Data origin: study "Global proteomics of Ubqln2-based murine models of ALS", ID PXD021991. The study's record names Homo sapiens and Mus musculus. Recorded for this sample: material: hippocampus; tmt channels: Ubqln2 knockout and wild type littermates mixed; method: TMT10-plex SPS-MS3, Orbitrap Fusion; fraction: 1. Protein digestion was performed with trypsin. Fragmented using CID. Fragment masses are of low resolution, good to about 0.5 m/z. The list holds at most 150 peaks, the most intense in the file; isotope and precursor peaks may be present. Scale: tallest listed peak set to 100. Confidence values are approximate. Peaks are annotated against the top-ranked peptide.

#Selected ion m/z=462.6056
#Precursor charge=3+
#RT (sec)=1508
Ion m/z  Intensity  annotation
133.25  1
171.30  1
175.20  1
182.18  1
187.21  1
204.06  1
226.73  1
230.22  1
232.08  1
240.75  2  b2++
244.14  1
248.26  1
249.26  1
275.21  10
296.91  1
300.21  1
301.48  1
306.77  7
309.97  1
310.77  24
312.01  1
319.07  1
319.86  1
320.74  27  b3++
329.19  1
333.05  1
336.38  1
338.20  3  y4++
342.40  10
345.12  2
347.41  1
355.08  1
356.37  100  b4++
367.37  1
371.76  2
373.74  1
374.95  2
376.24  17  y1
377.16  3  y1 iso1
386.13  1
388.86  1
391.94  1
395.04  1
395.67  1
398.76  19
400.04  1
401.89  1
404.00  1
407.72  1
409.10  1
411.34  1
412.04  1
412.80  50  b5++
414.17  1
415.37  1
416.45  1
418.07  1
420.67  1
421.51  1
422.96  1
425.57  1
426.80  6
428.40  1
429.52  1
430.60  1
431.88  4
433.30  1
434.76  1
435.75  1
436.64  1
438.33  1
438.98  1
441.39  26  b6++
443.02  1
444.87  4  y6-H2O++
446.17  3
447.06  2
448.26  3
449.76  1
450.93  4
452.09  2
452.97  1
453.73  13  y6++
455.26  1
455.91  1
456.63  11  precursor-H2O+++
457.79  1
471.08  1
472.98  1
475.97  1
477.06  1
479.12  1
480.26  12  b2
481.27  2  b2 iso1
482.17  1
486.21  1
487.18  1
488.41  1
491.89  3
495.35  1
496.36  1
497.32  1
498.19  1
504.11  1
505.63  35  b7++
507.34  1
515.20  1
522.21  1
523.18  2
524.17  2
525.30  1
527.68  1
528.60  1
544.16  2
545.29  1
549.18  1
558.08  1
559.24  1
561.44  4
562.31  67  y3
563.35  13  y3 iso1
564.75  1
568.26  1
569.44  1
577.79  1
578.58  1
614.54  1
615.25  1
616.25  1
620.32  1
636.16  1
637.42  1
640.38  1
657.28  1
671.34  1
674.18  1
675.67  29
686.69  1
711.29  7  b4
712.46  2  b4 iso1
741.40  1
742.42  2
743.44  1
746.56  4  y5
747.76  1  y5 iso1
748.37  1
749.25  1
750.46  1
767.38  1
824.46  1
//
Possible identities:
- [TMT6plex]-LHC[Carbamidomethyl]ALGEK[TMT6plex], 0.99
PTMs: a TMT 6/10/11-plex tag on the N-terminus, carbamidomethylation on C3 and a TMT 6/10/11-plex tag on K8 | Calculated mass: 1384.7903 Da | Precursor mass error: +3.4 ppm | Explained intensity: 65% | Backbone bonds with an ion: 6 of 7 | Order not fixed by the main ion series: L1-H2